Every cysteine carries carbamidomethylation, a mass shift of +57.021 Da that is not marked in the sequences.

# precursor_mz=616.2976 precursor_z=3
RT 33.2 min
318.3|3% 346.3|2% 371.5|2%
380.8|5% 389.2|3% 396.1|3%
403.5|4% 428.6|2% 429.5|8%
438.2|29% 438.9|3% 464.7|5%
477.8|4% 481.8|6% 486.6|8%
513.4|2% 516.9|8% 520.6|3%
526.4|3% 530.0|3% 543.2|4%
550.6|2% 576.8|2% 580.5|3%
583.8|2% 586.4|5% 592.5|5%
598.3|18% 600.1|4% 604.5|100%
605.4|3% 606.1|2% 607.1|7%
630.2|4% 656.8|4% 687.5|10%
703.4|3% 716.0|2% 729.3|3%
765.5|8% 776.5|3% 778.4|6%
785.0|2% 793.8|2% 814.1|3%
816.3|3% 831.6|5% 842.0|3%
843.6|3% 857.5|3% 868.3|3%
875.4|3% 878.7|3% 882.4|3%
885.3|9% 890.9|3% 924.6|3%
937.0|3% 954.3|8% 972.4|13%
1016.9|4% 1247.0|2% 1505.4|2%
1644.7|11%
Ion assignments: y3+ at 318.3; y7++ at 346.3; y4+ at 389.2; y9-H2O++ or y9-NH3++ at 429.5; y9++ at 438.2; y10++ at 481.8; b5+ at 513.4; y5+ at 516.9; y6+ at 604.5; y6+ iso1 at 605.4; b15++ at 765.5; y8+ at 778.4; y9+ at 875.4; b8+ at 885.3; b9+ at 972.4; y16-H2O+ at 1644.7
Putative IDs:
1) LATLNEENSPSSSQAGNK - 0.99
Monoisotopic mass: 1845.8704 Da | Precursor error: +0.3 ppm | Intensity explained: 54% | Protein's organism: Nephila pilipes | Precursor neutral mass: 1845.871 Da | Residues whose order the peaks leave open: L1-N5, E6-N8, G16-K18

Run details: The sample comes from Nephila pilipes. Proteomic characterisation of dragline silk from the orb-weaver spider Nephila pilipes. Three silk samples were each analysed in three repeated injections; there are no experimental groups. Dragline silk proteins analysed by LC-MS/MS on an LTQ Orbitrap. Sample conditions: material: dragline silk. Protein digestion was performed with trypsin. Which instrument? LTQ Orbitrap. Fragments were measured at unit resolution, so match them within 0.5 m/z.